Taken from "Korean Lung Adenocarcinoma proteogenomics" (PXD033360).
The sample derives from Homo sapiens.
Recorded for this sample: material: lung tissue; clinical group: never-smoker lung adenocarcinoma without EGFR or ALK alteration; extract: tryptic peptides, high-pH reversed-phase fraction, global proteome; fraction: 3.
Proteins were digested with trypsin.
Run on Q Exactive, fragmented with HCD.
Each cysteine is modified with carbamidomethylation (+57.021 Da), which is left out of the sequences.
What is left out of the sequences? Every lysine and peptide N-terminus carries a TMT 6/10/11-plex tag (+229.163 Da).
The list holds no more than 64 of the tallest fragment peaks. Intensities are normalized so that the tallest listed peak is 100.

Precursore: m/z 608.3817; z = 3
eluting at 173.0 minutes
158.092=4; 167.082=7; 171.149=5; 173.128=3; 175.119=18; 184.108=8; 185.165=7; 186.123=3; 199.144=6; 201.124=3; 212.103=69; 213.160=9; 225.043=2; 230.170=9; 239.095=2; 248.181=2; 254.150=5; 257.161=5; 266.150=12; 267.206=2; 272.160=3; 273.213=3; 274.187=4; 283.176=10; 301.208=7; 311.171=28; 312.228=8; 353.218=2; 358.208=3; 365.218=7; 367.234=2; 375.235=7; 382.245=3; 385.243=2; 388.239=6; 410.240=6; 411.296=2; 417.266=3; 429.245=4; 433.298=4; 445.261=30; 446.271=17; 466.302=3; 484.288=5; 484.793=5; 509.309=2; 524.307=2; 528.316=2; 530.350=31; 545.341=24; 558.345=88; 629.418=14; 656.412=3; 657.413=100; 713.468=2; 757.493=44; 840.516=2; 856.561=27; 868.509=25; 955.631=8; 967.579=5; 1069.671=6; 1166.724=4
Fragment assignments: [(175.119, "y1"), (274.187, "y2"), (375.235, "y3"), (446.271, "y4"), (545.341, "y5"), (757.493, "y7"), (856.561, "y8"), (955.631, "y9"), (1069.671, "y10"), (1166.724, "y11"), (301.208, "b1"), (388.239, "b2"), (445.261, "b3"), (558.345, "b4"), (657.413, "b5"), (868.509, "b7"), (967.579, "b8"), (158.092, "y1-NH3"), (257.161, "y2-NH3"), (358.208, "y3-NH3"), (429.245, "y4-NH3"), (528.316, "y5-NH3"), (273.213, "a1"), (417.266, "a3"), (530.350, "a4"), (629.418, "a5"), (840.516, "a7"), (171.149, "int. VV-CO"), (173.128, "int. TV-CO"), (184.108, "int. PN-CO"), (185.165, "int. LV-CO"), (199.144, "int. VV"), (201.124, "int. TV"), (212.103, "int. PN"), (213.160, "int. LV"), (254.150, "int. VAT-H2O"), (272.160, "int. VAT"), (311.171, "int. VPN"), (312.228, "int. VVL"), (367.234, "int. GLVP"), (385.243, "int. LVAT"), (410.240, "int. VPNV"), (411.296, "int. VVVL"), (509.309, "int. PNVVV"), (230.170, "whole tag")]
Candidate: ASGLVPNVVVLVATVR
Posterior probability: 99%
Molecular formula: C80[13C]4H148N21[15N]O22
Error: -0.6 ppm
Share of listed intensity explained: 90%
Backbone bonds with an ion: 14 of 15
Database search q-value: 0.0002
Protein: Monofunctional C1-tetrahydrofolate synthase, mitochondrial (MTHFD1L, Q6UB35)
Protein positions: 730-745
Species: Homo sapiens
Stretches of unproven order: V10-L11